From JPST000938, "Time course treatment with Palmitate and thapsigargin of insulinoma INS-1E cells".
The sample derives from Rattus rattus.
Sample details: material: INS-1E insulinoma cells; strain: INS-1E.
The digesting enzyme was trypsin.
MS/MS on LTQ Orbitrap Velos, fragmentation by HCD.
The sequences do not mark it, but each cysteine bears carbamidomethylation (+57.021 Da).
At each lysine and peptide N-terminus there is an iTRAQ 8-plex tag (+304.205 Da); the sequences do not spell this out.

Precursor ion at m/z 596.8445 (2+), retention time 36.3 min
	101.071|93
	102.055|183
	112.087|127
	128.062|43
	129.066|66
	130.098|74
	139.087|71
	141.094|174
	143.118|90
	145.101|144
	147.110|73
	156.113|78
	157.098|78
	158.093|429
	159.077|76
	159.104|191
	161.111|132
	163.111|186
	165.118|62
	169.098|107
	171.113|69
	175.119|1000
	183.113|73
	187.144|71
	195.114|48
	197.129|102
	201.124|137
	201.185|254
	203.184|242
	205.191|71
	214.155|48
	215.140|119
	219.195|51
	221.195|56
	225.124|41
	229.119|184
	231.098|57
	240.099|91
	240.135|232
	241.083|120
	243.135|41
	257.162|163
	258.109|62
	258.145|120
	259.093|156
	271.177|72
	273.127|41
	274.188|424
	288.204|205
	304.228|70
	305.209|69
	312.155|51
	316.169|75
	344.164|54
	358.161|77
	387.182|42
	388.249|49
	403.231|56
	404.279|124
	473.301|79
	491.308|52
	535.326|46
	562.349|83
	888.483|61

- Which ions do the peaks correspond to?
  imm. E = 102.055; imm. R-NH3 = 112.087; y1-NH3 = 158.093; y1 = 175.119; internal-SAV-H2O = 240.135; y2-NH3 = 257.162; internal-SAV = 258.145; y2 = 274.188; whole tag = 305.209; y5++ = 316.169; internal-VEE = 358.161; internal-SAVE = 387.182; y3 = 403.231; b1 = 404.279; b2-H2O = 473.301; b2 = 491.308; b3 = 562.349

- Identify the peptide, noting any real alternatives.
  {"VSAVEEVR": "almost certain, 99%"}

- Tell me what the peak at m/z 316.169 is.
  What appears at m/z 316.169 is y5++, namely the last 5 residues (VEEVR), charge 2+.

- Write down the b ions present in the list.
  b1, b2 and b3.

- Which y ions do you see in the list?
  y1, y2, y3 and y5.

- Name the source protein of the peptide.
  Nondiscriminating glutamyl-tRNA synthetase EARS2, mitochondrial (Ears2, M0RAI4, Rattus norvegicus), residues 745 to 752 (not unique: other genes encoding it, 1).